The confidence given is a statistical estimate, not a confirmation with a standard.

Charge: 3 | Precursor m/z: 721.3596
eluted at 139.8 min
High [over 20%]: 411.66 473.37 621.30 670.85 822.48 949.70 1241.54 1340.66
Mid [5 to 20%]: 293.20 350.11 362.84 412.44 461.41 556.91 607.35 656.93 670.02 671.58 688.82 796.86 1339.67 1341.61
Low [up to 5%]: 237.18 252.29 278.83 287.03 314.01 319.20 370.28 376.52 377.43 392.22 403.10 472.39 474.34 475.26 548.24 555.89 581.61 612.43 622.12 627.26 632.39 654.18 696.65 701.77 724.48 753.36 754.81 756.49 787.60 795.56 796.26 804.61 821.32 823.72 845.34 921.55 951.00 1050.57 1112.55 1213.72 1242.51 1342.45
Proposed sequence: [+229.1629]-GMYDGPVYEVPAT[+79.9663]PK[+229.1629]
Posterior probability: 99%
Precursor mass error: -0.1 ppm | Matched intensity: 78% | Backbone bonds with an ion: 6 of 14 | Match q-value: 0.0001 | Source protein: Dihydropyrimidinase-related protein 1 (Crmp1, P97427) | Protein positions: 497-511 | Precursor neutral mass: 2161.057 Da | Residues whose order the peaks leave open: G1-G5, P6-V7, P11-T13, P14-K15
Peak identities: y_2 473.37 | y_2++ 237.18 | y_5 822.48 | y_5++ 411.66 | y_6 921.55 | y_6++ 461.41 | y_7 1050.57 | y_8 1213.72 | y_8++ 607.35 | b_5 753.36 | b_8 1112.55 | b_8++ 556.91 | b_9 1241.54 | b_9++ 621.30 | b_10 1340.66 | b_10++ 670.85 | y_3-H3PO4++ 278.83 | y_5-H3PO4 724.48 | y_5-H3PO4++ 362.84 | parent-H3PO4+++ 688.82 | y_2 isotope 474.34 | b_9 isotope 1242.51 | b_10 isotope 1341.61

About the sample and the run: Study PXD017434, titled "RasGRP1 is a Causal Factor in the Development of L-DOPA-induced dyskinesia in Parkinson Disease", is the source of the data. organism=Mus musculus. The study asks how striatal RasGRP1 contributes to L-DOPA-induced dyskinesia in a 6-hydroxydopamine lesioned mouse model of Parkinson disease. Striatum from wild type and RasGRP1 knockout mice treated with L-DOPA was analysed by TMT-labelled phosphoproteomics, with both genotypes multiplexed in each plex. Recorded for this sample: material: striatum; treatment: L-DOPA; extract: phosphopeptide enrichment (Fe-NTA). Proteins were cut into peptides with trypsin. Acquired on Orbitrap Fusion with CID. Low-resolution MS/MS; allow 0.5 m/z on fragment masses.